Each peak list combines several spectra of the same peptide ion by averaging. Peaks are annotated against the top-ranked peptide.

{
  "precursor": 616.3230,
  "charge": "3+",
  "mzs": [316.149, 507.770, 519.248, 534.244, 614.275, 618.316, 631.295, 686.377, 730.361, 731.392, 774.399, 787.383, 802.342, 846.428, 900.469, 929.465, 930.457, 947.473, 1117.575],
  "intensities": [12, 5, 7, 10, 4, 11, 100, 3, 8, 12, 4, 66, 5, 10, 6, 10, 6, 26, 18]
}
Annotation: 316.149 is y5++; 519.248 is b5+; 534.244 is y4+; 614.275 is y5-NH3+; 618.316 is b6+; 631.295 is y5+; 730.361 is y6+; 731.392 is b7+; 787.383 is y7+; 846.428 is b8+; 900.469 is y8+; 929.465 is b9-H2O+; 930.457 is b9-NH3+; 947.473 is b9+; 1117.575 is b11+
Call: GKFDAVLDTIGVPETER (99%)
Modifications: none | Chemical formula: C81H131N21O28 | Explained intensity: 95% | Backbone bonds with an ion: 9 of 16 | Order taken from the database: G1-A5, E14-R17

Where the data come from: Sample species: Zea mays. Method used for fragmentation: CID.